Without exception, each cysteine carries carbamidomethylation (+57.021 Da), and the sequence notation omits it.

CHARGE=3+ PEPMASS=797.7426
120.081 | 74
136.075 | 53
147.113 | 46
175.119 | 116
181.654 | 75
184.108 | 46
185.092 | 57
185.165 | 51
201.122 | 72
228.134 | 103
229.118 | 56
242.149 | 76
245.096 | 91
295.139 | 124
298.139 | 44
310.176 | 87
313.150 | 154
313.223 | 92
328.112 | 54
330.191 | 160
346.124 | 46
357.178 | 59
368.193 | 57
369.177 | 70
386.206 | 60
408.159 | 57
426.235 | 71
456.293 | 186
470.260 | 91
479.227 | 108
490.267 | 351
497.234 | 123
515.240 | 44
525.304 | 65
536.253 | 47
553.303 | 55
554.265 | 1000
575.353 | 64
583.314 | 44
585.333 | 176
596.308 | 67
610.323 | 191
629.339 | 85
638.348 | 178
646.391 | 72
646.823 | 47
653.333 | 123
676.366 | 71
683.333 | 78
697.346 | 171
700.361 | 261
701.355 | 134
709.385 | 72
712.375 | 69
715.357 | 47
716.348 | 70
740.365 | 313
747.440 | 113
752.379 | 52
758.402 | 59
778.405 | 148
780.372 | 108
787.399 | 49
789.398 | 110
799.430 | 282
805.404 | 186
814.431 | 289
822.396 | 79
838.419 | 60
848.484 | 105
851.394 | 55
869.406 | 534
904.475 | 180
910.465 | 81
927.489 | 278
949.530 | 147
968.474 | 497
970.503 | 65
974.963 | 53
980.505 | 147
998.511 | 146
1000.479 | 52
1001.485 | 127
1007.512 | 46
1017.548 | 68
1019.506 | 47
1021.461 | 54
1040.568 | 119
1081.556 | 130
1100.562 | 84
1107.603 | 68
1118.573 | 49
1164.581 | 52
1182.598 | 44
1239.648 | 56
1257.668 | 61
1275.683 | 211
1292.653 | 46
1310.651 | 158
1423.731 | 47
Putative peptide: LGGLETGSVPSPSQIVESVPM(ox)YK [secure, 99%]
Mods: oxidation on M21
Formula: C105H171N25O36S
Intensity explained: 52%
Bond coverage: 14 of 22
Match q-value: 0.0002
Protein: Possible bifunctional enzyme long-chain acyl-CoA synthase and lipase (Rv1683, O33185)
Species: Mycobacterium tuberculosis
Neutral mass: 2390.206 Da
Order taken from the database: L1-G3, L4-E5, T6-S8, P10-S11, P12-S13, P20-M21
Assignments: [(554.265, "y4"), (869.406, "y7"), (968.474, "y8"), (490.267, "y4-CH4SO"), (740.365, "y6"), (814.431, "b9"), (610.323, "b7-H2O"), (805.404, "y7-CH4SO"), (904.475, "y8-CH4SO"), (697.346, "y12(2+)"), (1310.651, "b14"), (313.150, "int. PSQ"), (980.505, "b11-H2O"), (998.511, "b11"), (1081.556, "y9"), (295.139, "int. PSQ-H2O"), (653.333, "y5"), (497.234, "int. PSPSQ"), (789.398, "y14(2+)"), (228.134, "b3"), (470.260, "b5"), (310.176, "y2"), (676.366, "y6-CH4SO"), (426.235, "int. PSQI"), (369.177, "int. PSPS"), (596.308, "y10-H2O(2+)"), (525.304, "int. PSQIV"), (357.178, "int. GGLE"), (408.159, "int. PM(ox)Y"), (553.303, "b6-H2O"), (851.394, "y7-H2O"), (136.075, "Y immonium"), (1164.581, "b13-H2O"), (715.357, "b8"), (536.253, "y4-H2O"), (1423.731, "b15"), (147.113, "y1"), (1292.653, "b14-H2O"), (1182.598, "b13")]
Probably co-isolated: YGPDVTTLATVPASATTTASLVTR, 3+, precursor 798.42. Ions: y1 175.119, y5 575.353, y6 646.391, y8 848.484, y9 949.530, b10 1019.506, y11 1107.603, b11 1118.573, y13 1275.683

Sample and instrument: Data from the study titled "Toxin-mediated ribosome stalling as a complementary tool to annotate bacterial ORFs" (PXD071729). Organism of origin: Mycobacterium tuberculosis H37Rv. Proteins were subjected to digestion with trypsin. Note that the instrument was Orbitrap Eclipse.